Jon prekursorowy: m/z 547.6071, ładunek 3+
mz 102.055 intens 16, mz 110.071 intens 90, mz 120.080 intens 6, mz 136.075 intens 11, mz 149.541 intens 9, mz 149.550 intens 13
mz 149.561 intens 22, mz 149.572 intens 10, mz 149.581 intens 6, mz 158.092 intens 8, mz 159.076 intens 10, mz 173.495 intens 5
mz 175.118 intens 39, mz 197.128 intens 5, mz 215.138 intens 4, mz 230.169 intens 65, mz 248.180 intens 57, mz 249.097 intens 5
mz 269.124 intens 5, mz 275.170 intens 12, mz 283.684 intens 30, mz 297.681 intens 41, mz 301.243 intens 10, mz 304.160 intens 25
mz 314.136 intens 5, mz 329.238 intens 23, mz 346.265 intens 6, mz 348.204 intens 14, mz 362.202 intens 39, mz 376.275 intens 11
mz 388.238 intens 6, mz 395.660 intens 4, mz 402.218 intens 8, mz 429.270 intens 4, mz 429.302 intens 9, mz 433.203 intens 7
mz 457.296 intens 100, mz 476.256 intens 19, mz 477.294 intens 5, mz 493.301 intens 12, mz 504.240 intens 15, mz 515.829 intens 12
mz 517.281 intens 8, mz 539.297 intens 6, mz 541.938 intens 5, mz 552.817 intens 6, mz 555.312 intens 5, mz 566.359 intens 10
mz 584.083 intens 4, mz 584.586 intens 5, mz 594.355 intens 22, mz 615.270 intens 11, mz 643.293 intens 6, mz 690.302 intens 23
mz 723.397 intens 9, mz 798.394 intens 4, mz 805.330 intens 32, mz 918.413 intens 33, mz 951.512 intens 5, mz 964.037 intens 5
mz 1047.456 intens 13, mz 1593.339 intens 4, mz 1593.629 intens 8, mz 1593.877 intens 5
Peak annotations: y1 175.118 | y2 304.160 | y3 433.203 | y4 504.240 | y5 690.302 | y6 805.330 | y7 918.413 | y8 1047.456 | b1 329.238 | b2 457.296 | b3 594.355 | b3++ 297.681 | b4 723.397 | b4++ 362.202 | b6 951.512 | b6++ 476.256 | y1-NH3 158.092 | a1 301.243 | a2 429.302 | a3 566.359 | E immonium 102.055 | H immonium 110.071 | cleaved tag 230.169
Peptide call: [TMT6plex]-VQHELDE[Carbamidomethyl]AEER (confidence 0.90)
Molecular formula: C65[13C]4H110N19[15N]O26; Mass error: -0.6 ppm; Intensity explained: 63%; Neutral mass: 1639.799 Da; Residues whose order the peaks leave open: none

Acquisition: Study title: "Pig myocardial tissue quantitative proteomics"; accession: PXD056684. Species sampled: Sus scrofa domesticus. The sample: strain: Large White; material: myocardial tissue. Digested with trypsin. Note that the data were acquired on Orbitrap Fusion with HCD fragmentation.